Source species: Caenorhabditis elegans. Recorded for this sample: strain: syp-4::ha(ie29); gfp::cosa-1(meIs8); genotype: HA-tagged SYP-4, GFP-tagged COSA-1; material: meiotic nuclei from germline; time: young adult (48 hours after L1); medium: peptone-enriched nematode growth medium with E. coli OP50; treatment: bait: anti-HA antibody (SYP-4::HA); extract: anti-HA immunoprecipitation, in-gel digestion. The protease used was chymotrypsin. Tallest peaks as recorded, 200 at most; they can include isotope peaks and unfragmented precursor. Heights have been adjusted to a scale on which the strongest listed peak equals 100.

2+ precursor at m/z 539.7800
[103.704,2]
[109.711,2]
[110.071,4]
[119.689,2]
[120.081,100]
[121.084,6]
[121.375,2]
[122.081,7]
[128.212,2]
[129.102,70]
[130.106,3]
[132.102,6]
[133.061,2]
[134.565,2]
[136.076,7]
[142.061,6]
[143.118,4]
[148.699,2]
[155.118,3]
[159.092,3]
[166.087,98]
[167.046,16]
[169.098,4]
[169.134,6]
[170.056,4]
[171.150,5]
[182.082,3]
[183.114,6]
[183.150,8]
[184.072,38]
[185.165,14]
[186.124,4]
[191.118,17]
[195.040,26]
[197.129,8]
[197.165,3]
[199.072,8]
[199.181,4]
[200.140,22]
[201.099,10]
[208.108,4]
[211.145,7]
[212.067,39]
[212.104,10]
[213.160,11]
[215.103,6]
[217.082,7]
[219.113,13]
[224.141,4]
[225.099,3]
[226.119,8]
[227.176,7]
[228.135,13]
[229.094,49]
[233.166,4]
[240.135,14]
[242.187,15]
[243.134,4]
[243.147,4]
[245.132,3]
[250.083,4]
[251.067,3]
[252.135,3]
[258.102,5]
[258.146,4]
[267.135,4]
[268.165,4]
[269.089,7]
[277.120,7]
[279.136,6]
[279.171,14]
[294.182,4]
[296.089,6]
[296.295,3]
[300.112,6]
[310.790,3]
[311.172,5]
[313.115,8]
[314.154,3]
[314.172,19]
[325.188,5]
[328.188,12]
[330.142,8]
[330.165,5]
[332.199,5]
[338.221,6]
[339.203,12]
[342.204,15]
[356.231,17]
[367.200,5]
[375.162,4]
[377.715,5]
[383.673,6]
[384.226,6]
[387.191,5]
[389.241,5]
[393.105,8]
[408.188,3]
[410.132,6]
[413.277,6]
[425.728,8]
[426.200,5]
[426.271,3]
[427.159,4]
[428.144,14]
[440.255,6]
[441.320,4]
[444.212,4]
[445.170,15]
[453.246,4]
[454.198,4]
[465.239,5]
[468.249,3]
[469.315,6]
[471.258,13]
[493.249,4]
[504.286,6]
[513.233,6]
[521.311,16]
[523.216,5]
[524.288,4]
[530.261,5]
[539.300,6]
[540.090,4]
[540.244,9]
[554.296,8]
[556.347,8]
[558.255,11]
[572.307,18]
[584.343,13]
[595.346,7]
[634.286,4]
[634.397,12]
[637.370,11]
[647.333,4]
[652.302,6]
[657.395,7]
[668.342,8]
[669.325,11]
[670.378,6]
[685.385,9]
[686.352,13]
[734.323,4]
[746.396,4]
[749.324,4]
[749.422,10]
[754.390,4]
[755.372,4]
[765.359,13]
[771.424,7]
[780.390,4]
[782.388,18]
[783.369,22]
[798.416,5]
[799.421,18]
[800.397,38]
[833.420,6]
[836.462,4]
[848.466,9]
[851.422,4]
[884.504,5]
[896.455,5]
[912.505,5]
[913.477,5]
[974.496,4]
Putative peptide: NNTDLKNIF [very high]
Cleavages seen: 7 of 8
Measured neutral mass: 1077.545 Da
Specificity: one end was not made by the enzyme
Stretches of unproven order: none
Ions assigned: 120.081 imm. F; 166.087 y1; 229.094 b2; 212.067 b2-NH3; 800.397 b7; 200.140 int(NI-CO); 783.369 b7-NH3; 782.388 b7-H2O; 356.231 int(LKN); 521.311 y4; 242.187 int(LK); 445.170 b4; 428.144 b4-NH3; 279.171 y2; 228.135 int(NI); 471.258 int(DLKN); 686.352 b6; 634.397 y5; 558.255 b5; 669.325 b6-NH3; 749.422 y6; 201.099 a2; 199.072 int(TD-H2O); 668.342 b6-H2O; 313.115 b3-NH3; 330.142 b3; 217.082 int(TD); 504.286 y4-NH3; 121.084 imm. F iso1; 469.315 int(LKNI); 530.261 a5; 896.455 b8-NH3; 330.165 int(TDL); 913.477 b8; 427.159 b4-H2O; 243.147 int(KN); 444.212 int(NTDL)